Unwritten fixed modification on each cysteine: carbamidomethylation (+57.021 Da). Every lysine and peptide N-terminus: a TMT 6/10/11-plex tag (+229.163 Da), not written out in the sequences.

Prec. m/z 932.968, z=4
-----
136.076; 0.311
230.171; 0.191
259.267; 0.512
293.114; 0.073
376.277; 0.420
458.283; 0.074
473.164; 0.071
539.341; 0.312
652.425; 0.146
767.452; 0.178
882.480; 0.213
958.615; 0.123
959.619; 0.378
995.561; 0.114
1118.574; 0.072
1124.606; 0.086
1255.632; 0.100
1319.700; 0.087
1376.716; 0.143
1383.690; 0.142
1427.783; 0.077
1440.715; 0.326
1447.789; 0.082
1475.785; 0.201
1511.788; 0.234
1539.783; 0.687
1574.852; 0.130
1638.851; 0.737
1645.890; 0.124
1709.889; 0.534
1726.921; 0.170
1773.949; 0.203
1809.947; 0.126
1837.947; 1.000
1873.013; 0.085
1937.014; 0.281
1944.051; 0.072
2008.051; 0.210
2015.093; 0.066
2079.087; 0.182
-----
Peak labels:
376.277	y1
539.341	y2
652.425	y3
767.452	y4
882.480	y5
995.561	y6
1124.606	y7
458.283	b2
1118.574	b8
1255.632	b9
1383.690	b10
1440.715	b11
1539.783	b12
1638.851	b13
1709.889	b14
1837.947	b15
1937.014	b16
2008.051	b17
2079.087	b18
1319.700	b10-CH4SO
1376.716	b11-CH4SO
1475.785	b12-CH4SO
1574.852	b13-CH4SO
1645.890	b14-CH4SO
1773.949	b15-CH4SO
1873.013	b16-CH4SO
1944.051	b17-CH4SO
2015.093	b18-CH4SO
1511.788	a12
1809.947	a15
293.114	internal YE
136.076	imm. Y
230.171	cleaved tag
Possible peptides:
* LDQM[Oxidation]VTGQHQGVVAQVAAYEYAELDDLYK	good
Monoisotopic mass: 3727.8809 Da; Bonds covered: 19 of 28; From protein: Putative TrmH family tRNA/rRNA methyltransferase YacO (yacO, Q06753); Protein positions: 60-88; Species: Bacillus subtilis; Measured neutral mass: 3727.843 Da; Order not shown by the fragments: L1-D2, Q3-Q8, Y19-A22

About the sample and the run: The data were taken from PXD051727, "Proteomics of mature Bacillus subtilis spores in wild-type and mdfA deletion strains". Origin (species): Bacillus subtilis PY79. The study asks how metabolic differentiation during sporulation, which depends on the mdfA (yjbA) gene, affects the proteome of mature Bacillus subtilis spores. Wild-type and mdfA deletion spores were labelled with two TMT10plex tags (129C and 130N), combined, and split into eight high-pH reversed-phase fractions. Conditions of this sample: strain: PY79; material: mature spores; extract: high pH reversed-phase peptide fraction; fraction: 3. Enzyme: trypsin. The instrument was Orbitrap Fusion.